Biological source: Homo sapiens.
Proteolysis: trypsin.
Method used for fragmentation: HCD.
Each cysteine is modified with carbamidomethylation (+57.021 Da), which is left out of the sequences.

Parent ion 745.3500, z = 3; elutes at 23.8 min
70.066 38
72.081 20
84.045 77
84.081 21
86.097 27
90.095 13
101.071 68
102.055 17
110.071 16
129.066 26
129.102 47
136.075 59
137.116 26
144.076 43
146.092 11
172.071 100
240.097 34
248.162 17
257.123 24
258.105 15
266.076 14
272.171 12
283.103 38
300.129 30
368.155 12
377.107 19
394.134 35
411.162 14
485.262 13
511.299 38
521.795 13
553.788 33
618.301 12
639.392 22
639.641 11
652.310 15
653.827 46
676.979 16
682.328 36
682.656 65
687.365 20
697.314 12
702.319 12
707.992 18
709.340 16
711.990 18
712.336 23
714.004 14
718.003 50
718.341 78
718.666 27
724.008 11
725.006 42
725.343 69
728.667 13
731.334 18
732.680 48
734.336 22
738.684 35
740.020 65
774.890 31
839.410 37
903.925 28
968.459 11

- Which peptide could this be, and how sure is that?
  1. (carb)-QQQEELEAEHGTGDKPAAPR (99%)

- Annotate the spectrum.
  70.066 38 imm. P
72.081 20 unknown
84.045 77 imm. E-H2O
84.081 21 imm. K-NH3
86.097 27 imm. L/I
90.095 13 unknown
101.071 68 imm. Q
102.055 17 imm. E
110.071 16 imm. H
129.066 26 unknown
129.102 47 unknown
136.075 59 unknown
137.116 26 unknown
144.076 43 a1
146.092 11 unknown
172.071 100 b1
240.097 34 unknown
248.162 17 unknown
257.123 24 unknown
258.105 15 unknown
266.076 14 unknown
272.171 12 y2
283.103 38 b2-NH3
300.129 30 b2
368.155 12 unknown
377.107 19 unknown
394.134 35 unknown
411.162 14 b3-NH3
485.262 13 y10^2+
511.299 38 y5
521.795 13 unknown
553.788 33 y11^2+
618.301 12 unknown
639.392 22 y6
639.641 11 unknown
652.310 15 unknown
653.827 46 y13^2+
676.979 16 unknown
682.328 36 unknown
682.656 65 unknown
687.365 20 unknown
697.314 12 unknown
702.319 12 unknown
707.992 18 unknown
709.340 16 y14-H2O^2+
711.990 18 unknown
712.336 23 unknown
714.004 14 unknown
718.003 50 unknown
718.341 78 y14^2+
718.666 27 unknown
724.008 11 unknown
725.006 42 unknown
725.343 69 unknown
728.667 13 unknown
731.334 18 unknown
732.680 48 unknown
734.336 22 unknown
738.684 35 unknown
740.020 65 unknown
774.890 31 y15^2+
839.410 37 y16^2+
903.925 28 y17^2+
968.459 11 unknown

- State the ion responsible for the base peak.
  m/z 172.071 is due to b1, that is, the first residue (Q), charge 1+.

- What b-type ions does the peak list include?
  b1 and b2.

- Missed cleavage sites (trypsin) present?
  The peptide contains none.